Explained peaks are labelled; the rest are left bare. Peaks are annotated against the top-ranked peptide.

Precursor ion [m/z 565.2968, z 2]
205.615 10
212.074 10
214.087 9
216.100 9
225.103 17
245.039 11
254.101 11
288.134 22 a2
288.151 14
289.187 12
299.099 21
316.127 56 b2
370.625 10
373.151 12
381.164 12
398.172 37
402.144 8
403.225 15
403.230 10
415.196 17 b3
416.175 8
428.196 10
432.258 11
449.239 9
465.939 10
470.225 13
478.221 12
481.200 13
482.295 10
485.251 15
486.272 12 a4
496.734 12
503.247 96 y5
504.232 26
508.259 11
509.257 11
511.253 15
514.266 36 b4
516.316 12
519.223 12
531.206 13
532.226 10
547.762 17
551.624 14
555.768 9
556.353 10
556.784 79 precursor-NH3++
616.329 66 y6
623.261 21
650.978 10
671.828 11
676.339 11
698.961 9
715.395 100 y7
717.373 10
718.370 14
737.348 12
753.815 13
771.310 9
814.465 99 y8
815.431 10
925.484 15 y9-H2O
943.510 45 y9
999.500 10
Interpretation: WEVVLPDGSK
Estimated probability: 0.99
PTMs: none
Formula: C52H80N12O16
Theoretical neutral mass: 1128.5815 Da
Precursor error: -2.2 ppm
Explained intensity: 50%
Bonds covered: 5 of 9
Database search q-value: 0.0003
From protein: D-alanine--D-alanine ligase (ddl, A0A858XS47)
Residues: 47-56
Species: Phocaeicola dorei
Measured neutral mass: 1128.579 Da
Residues the ladder does not order: P6-K10

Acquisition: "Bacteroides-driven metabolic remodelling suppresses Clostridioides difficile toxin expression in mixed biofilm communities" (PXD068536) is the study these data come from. The sample material stems from Phocaeicola dorei CL02T00C15. Biofilms in SAB+ medium under anaerobic conditions; tryptic digestion; label-free nanoLC (C18 PepSep) coupled to timsTOF Pro in DDA-PASEF mode. Peptides were generated by digestion with trypsin. Acquisition instrument: timsTOF Pro.